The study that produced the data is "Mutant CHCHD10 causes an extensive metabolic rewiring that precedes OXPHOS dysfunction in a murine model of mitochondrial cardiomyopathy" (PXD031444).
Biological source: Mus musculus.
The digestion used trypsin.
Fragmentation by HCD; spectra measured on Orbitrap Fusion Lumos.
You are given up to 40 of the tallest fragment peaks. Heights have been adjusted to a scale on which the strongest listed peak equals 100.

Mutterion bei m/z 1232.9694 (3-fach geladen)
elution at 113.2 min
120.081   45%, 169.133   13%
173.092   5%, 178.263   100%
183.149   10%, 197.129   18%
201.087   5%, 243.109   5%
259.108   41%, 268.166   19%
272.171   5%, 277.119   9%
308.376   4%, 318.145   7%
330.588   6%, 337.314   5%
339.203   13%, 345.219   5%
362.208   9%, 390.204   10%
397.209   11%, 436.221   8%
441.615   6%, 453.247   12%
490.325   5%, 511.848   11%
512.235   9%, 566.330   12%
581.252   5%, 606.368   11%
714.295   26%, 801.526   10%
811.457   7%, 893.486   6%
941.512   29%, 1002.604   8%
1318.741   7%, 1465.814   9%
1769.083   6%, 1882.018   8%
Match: (ac)-SFIPVAEDSDFPIQNLPYGVFSTQSNPK(tmtpro)PR - 90%
Mods: acetylation on the N-terminus and a TMTpro tag on K28 | Precursor error: +1.8 ppm | Intensity explained: 52% | Backbone bonds with an ion: 9 of 29 | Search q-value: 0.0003 | Measured neutral mass: 3695.886 Da | Order not fixed by the main ion series: S1-F2, P4-L16, P17-Y18, G19-V20, S22-Q24, S25-N26, P27-K28, P29-R30
Fragment assignments: y2+ at 272.17, y4+ at 801.53, y6+ at 1002.60, y9+ at 1318.74, y10+ at 1465.81, y12++ at 811.46, y14+ at 1882.02, y14++ at 941.51, b2+ at 277.12, b3+ at 390.20, b2-H2O+ at 259.11, a3+ at 362.21, int. PVA at 268.17, int. PYG at 318.15, int. PIQ at 339.20, int. PVAE at 397.21, int. PIQN at 453.25, int. PVAED at 512.24, int. PIQNL at 566.33, imm(F) at 120.08